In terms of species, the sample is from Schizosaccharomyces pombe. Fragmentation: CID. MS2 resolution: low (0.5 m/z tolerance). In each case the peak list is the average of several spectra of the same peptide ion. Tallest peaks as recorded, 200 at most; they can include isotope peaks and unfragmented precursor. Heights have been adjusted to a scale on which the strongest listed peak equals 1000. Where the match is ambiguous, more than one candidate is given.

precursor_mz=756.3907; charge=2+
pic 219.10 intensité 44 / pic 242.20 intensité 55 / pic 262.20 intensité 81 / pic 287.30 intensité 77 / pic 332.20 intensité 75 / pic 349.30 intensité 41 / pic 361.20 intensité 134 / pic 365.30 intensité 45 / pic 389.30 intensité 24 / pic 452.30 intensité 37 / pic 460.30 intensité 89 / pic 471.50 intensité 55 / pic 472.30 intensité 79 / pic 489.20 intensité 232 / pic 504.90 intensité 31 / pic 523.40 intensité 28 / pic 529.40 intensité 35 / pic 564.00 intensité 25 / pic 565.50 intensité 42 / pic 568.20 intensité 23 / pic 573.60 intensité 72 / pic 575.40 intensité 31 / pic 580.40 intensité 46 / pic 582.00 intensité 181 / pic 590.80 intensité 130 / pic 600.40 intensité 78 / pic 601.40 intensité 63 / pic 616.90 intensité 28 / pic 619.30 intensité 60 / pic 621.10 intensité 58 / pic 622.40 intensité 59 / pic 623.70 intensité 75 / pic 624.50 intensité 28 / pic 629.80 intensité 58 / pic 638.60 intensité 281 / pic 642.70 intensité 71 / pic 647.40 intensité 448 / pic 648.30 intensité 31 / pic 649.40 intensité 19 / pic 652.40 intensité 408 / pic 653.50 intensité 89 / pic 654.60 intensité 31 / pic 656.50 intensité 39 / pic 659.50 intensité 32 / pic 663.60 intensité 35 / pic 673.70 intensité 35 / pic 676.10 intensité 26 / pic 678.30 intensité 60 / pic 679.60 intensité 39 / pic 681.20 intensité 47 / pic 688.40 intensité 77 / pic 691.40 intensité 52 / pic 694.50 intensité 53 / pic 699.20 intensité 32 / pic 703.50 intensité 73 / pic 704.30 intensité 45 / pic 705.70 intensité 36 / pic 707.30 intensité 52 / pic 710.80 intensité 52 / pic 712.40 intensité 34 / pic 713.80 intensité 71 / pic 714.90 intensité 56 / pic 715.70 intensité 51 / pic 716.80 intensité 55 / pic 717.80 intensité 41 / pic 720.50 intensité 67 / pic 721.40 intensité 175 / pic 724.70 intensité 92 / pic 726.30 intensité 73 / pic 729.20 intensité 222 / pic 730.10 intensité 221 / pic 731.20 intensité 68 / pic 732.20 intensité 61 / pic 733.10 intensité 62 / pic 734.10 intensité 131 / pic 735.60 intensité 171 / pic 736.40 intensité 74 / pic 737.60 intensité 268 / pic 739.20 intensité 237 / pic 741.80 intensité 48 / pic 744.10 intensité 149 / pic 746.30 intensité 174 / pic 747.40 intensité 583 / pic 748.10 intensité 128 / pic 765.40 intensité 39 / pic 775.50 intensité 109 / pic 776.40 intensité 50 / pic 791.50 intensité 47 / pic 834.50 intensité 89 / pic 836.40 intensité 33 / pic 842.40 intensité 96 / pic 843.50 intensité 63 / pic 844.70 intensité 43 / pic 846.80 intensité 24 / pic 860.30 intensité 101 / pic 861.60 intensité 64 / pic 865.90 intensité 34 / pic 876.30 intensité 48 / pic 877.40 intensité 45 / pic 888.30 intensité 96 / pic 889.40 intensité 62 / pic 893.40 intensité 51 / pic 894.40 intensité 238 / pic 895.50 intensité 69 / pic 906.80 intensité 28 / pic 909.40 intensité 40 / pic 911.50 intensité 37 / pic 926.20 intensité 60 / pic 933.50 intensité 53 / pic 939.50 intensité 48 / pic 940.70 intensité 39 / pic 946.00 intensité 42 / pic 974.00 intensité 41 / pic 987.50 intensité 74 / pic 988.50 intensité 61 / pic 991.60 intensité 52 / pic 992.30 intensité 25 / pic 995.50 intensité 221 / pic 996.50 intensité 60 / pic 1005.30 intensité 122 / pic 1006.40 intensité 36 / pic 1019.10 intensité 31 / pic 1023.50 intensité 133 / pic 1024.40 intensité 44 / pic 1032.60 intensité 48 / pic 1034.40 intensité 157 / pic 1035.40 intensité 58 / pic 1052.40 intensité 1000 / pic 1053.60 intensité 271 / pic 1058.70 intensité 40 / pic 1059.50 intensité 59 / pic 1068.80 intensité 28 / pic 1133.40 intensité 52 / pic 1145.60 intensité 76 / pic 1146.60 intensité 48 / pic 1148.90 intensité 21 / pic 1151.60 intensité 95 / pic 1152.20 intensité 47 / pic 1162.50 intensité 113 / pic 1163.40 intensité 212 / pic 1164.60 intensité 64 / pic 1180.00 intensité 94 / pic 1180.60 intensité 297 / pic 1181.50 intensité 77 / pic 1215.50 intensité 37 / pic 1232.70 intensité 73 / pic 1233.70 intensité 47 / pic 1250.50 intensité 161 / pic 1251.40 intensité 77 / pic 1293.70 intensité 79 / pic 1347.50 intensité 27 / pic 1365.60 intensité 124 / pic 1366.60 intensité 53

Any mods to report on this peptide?
No, none.

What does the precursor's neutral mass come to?
1510.767 Da; that is (m/z − 1.00728) times 2.

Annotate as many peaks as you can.
- 219.10: b2
- 262.20: y2
- 332.20: b3
- 361.20: y3
- 460.30: b4
- 489.20: y4 or a5
- 590.80: y10(2+)
- 600.40: b6-H2O
- 647.40: y11(2+)
- 652.40: y5
- 653.50: y5+i
- 765.40: y6
- 842.40: b8-H2O
- 860.30: b8
- 894.40: y7
- 895.50: y7+i
- 995.50: y8
- 996.50: y8+i
- 1023.50: b9
- 1024.40: b9+i
- 1052.40: y9
- 1053.60: y9+i
- 1151.60: b10
- 1162.50: y10-H2O
- 1180.60: y10
- 1181.50: y10+i
- 1232.70: b11-H2O
- 1250.50: b11
- 1251.40: b11+i
- 1293.70: y11
- 1365.60: b12
- 1366.60: b12+i

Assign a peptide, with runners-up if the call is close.
FAIQGTELYQVDK (firm)

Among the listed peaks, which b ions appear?
b2, b3, b4, b8, b9, b10, b11 and b12.

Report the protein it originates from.
Xylulose kinase (xks1, Q9C0U6), residues 398 to 410.

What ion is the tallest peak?
The signal at m/z 1052.40 corresponds to y9, namely the last 9 residues (GTELYQVDK), charge 1+.